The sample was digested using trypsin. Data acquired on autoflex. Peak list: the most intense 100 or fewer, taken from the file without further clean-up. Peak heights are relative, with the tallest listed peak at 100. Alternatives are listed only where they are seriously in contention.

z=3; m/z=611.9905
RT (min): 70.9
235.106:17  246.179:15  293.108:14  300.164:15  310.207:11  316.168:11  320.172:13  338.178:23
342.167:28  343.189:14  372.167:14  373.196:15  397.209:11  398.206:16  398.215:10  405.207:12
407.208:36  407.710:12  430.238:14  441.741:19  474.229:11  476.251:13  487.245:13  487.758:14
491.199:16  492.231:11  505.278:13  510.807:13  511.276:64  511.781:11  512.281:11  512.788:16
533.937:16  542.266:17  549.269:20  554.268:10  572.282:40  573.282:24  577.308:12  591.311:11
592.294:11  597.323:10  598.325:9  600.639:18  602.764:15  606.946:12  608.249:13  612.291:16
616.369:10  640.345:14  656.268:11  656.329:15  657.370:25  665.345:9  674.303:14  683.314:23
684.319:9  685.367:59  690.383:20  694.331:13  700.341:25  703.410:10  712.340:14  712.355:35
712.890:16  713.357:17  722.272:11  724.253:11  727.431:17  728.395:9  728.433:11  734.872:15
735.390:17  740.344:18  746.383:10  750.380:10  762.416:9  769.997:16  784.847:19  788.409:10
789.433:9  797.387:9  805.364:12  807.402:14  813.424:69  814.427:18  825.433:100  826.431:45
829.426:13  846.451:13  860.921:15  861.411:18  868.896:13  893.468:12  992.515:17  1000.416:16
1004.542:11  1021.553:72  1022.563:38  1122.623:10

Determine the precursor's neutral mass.
The expression (m/z − 1.00728) × 3 evaluates to 1832.950 Da.

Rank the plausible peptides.
1. LSHFSLQPVLDSLYSK (confidence 99%)

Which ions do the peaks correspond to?
397.209 y3, 597.323 y5, 712.355 y6, 825.433 y7, 1021.553 y9, 511.276 y9^2, 338.178 b3, 572.282 b5, 685.367 b6, 343.189 b6^2, 813.424 b7, 407.208 b7^2, 505.278 b9^2, 1122.623 b10, 694.331 y6-H2O, 1004.542 y9-NH3, 320.172 b3-H2O, 554.268 b5-H2O, 398.206 b7-H2O^2, 893.468 b8-NH3, 992.515 b9-NH3, 657.370 a6, 372.167 int SHF, 476.251 int FSLQ, 407.710 b7^2+i, 511.781 y9^2+i, 512.281 y9^2+2i, 573.282 b5+i, 713.357 y6+i, 814.427 b7+i, 826.431 y7+i, 1022.563 y9+i